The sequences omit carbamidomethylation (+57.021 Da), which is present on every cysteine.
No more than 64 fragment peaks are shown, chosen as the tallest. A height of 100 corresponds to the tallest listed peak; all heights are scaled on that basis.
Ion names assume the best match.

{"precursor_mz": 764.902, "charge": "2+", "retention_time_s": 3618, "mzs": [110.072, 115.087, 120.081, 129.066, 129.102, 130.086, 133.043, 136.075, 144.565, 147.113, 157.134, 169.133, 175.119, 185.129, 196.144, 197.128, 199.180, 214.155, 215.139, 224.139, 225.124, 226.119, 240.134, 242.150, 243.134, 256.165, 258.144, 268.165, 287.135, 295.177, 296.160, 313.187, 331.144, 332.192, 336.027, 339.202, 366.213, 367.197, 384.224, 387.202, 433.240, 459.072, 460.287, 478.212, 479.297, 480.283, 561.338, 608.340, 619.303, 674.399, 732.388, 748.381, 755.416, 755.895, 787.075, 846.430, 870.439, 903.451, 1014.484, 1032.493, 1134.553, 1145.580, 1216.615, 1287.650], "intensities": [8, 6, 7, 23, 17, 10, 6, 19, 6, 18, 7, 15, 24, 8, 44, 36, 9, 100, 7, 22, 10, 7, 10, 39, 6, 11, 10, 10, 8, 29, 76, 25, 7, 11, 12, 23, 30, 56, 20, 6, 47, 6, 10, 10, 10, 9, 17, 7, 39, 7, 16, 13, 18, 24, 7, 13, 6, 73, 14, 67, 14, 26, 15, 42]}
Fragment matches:
- 129.102: y1-H2O
- 130.086: y1-NH3
- 147.113: y1
- 157.134: internal-IA-CO
- 185.129: internal-IA
- 214.155: a2
- 215.139: internal-LE-CO
- 224.139: b2-H2O
- 225.124: b2-NH3
- 242.150: b2
- 243.134: internal-LE
- 256.165: internal-IAA
- 258.144: y2-NH3
- 287.135: internal-TGQ
- 295.177: b3-H2O
- 296.160: b3-NH3
- 313.187: b3
- 332.192: y3
- 366.213: b4-H2O
- 367.197: b4-NH3
- 384.224: b4
- 433.240: y4
- 479.297: b5-H2O
- 480.283: b5-NH3
- 608.340: b6-H2O
- 619.303: y6
- 732.388: y7
- 755.895: parent-H2O^2
- 846.430: y8
- 903.451: y9
- 1014.484: y10-H2O
- 1032.493: y10
- 1145.580: y11
- 1216.615: y12
- 1287.650: y13
Putative peptide: QIAALEGNLGETGQK, 99%
Chemical formula: C64H109N19O24 | Calculated monoisotopic mass: 1527.7893 Da | Explained intensity: 70% | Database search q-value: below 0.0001 | Stretches of unproven order: Q1-I2, G10-E11, G13-Q14

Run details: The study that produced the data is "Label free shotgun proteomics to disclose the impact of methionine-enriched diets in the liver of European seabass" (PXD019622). This one is from Dicentrarchus labrax. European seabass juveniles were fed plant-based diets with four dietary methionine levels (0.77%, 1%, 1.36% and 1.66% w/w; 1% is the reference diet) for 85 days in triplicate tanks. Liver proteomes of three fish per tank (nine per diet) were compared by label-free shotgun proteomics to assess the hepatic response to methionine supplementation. Sample conditions: material: liver; time: 85 days of feeding. Protease used: trypsin. For these measurements the instrument was Q Exactive.